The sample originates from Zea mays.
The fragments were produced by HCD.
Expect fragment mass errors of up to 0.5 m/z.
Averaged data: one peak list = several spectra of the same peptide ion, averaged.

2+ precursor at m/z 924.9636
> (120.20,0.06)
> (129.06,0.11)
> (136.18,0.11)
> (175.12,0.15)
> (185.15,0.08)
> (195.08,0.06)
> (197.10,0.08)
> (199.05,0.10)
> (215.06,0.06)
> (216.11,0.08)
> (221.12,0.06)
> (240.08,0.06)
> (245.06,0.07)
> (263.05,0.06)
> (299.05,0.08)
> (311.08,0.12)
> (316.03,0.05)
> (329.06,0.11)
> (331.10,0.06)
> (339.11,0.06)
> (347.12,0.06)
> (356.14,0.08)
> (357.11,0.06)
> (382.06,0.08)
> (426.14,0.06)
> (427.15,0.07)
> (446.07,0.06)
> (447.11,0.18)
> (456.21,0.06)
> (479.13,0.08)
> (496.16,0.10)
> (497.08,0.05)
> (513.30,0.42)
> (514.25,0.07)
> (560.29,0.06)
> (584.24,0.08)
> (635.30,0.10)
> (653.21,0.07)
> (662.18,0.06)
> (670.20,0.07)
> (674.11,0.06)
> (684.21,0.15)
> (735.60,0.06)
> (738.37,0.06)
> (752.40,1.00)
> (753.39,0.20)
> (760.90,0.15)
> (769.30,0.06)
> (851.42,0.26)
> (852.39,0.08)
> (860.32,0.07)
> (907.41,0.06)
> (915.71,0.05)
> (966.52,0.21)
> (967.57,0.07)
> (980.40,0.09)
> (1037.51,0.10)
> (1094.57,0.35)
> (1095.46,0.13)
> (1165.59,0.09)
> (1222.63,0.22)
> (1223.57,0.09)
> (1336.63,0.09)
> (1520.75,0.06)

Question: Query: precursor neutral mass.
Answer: 1847.913 Da, obtained as 2 × (m/z − 1.00728).

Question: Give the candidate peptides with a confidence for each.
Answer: [+42.0106]-ATNPSNGAGADVPAAPAAVR 0.99

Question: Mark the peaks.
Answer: y1 at 175.12; b2-H2O at 197.10; b2 at 215.06; b3-H2O at 311.08; b3 at 329.06; b4 at 426.14; b5-NH3 at 496.16; y5 at 513.30; y5 M+1 at 514.25; y6 at 584.24; b7 at 684.21; b8-NH3 at 738.37; y8 at 752.40; y8 M+1 at 753.39; y17 2+ at 760.90; y9 at 851.42; y9 M+1 at 852.39; y10 at 966.52; y10 M+1 at 967.57; b11-H2O at 980.40; y11 at 1037.51; y12 at 1094.57; y12 M+1 at 1095.46; y13 at 1165.59; y14 at 1222.63; y14 M+1 at 1223.57; y15 at 1336.63; y17 at 1520.75

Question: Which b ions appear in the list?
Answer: b2, b3, b4 and b7.

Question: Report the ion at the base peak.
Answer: What appears at m/z 752.40 is y8, namely the last 8 residues (PAAPAAVR), charge 1+.

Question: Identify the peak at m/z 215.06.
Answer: m/z 215.06, ion b2, the first 2 residues (AT), charge 1+.